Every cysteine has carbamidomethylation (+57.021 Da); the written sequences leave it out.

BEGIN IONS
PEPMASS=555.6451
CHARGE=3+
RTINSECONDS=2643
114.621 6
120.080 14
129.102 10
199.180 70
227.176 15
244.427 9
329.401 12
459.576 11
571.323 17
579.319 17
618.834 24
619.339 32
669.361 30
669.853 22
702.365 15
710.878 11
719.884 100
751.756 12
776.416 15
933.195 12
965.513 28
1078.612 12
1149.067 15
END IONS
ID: LLTTGTIEEKIYQR (prob. 90%)
Elemental formula: C74H125N19O24
Explained intensity: 67%
Protein: DNA repair and recombination protein RAD54B (RAD54B, Q9Y620)
Residues: 768-781
Species: Homo sapiens
Order not shown by the fragments: G5-I7, E8-K10, I11-R14
Fragment assignments: 579.319 y4 | 965.513 y7 | 618.834 y10^2 | 669.361 y11^2 | 719.884 y12^2 | 776.416 y13^2 | 227.176 b2 | 710.878 y12-18^2 | 199.180 a2 | 619.339 y10^2 isotope

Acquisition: Species of origin: Homo sapiens. Sample details: strain: HAP1; material: cells; genotype: ADO knockout, transfected with JUNB-FLAG plasmid; health: chronic myelogenous leukemia derived cell line; treatment: non-targeting control siRNA; dose: 25 nM siRNA; medium: IMDM; extract: JUNB-FLAG immunoprecipitation (Flag-Trap), Arg-C digest. Mass spectrometer: Orbitrap Eclipse. Fragmentation method: HCD.